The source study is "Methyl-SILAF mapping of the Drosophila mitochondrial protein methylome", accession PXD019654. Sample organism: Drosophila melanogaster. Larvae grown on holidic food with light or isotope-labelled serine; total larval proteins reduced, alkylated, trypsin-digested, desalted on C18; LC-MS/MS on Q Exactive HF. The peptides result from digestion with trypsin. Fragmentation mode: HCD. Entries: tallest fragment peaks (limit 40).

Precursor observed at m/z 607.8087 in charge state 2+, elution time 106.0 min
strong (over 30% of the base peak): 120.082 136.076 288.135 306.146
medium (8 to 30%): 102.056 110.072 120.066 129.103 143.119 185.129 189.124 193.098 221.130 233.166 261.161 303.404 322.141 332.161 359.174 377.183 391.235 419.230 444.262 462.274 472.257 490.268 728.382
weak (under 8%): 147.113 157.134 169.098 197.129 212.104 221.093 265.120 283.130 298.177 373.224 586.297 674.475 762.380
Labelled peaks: 120.066 (y1) | 283.130 (y2) | 762.380 (b7) | 102.056 (y1-H2O) | 265.120 (y2-H2O) | 322.141 (y3-H2O) | 197.129 (b2-H2O) | 298.177 (b3-H2O) | 120.082 (immonium F) | 136.076 (immonium Y)
Best hit: LTTNNFALGYT
Chance of being right: 0.80
Neutral mass: 1213.603 Da